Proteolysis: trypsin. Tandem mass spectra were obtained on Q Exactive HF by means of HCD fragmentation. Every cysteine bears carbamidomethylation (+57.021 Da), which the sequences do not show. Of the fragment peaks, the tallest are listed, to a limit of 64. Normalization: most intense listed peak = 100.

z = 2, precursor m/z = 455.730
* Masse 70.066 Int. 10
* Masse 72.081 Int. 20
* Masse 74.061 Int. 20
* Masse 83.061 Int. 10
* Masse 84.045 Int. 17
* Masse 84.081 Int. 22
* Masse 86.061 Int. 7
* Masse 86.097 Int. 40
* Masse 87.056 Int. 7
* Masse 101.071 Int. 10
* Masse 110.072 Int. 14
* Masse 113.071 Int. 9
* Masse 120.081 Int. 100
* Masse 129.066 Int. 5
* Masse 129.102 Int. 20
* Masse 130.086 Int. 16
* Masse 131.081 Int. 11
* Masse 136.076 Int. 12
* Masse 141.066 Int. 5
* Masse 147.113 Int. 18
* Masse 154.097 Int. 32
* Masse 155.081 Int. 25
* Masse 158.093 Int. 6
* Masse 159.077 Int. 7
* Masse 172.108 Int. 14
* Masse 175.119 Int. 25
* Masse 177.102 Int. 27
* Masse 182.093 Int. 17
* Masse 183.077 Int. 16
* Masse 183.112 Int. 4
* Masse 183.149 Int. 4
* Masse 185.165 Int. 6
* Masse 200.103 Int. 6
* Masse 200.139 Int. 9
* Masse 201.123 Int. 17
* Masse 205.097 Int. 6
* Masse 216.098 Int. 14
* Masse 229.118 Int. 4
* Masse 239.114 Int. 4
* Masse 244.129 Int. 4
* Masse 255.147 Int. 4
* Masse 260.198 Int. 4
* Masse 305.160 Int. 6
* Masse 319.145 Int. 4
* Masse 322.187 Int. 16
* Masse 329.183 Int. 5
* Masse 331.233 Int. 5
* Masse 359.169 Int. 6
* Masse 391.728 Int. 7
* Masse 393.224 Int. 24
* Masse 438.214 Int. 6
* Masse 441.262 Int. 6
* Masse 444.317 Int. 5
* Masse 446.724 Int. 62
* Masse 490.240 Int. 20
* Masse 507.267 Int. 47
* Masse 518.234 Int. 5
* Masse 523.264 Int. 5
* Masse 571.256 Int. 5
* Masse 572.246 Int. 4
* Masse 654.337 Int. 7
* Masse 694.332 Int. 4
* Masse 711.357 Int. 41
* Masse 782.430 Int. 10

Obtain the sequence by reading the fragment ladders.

For precursor m/z 455.730 and charge 2+: neutral mass 909.445 Da.

y series read C-terminus first; origin at water plus a proton (19.018):
y1 175.119: +156.101 = R
y2 322.187: +147.068 = F
y3 393.224: +71.037 = A
y4 507.267: +114.043 = N
y5 654.337: +147.070 = F
y6 711.357: +57.020 = G
The last y ion falls 199.10 short of MH+, which corresponds to possibly A + Q

Reading the b ions from the N-terminus, with a proton (1.007) as the start:
b2 200.103: +199.096 = possibly A + Q
b? 518.234: +318.131 = residues not identified by this step
Gap from the last b ion to MH+ - H2O: 374.21 = residues not identified by this step

What the steps support is {199.096}GFNAFR; they leave the rest open.

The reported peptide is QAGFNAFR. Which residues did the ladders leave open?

- QA: calculated 199.096, observed 199.096
Peptide mass: 909.446 Da (calculated).

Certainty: 99%
Ion assignments:
84.045  immonium Q-NH3
87.056  immonium N
101.071  a(1)
120.081  immonium F
129.066  int. AG
158.093  y(1)-NH3
172.108  a(2)
175.119  y(1)
177.102  int. GF-CO
182.093  b(2)-H2O
183.077  b(2)-NH3
200.103  b(2)
205.097  int. GF
239.114  b(3)-H2O
305.160  y(2)-NH3
322.187  y(2)
393.224  y(3)
446.724  parent-H2O^2+
490.240  y(4)-NH3
507.267  y(4)
518.234  b(5)
571.256  b(6)-H2O
572.246  b(6)-NH3
654.337  y(5)
694.332  y(6)-NH3
711.357  y(6)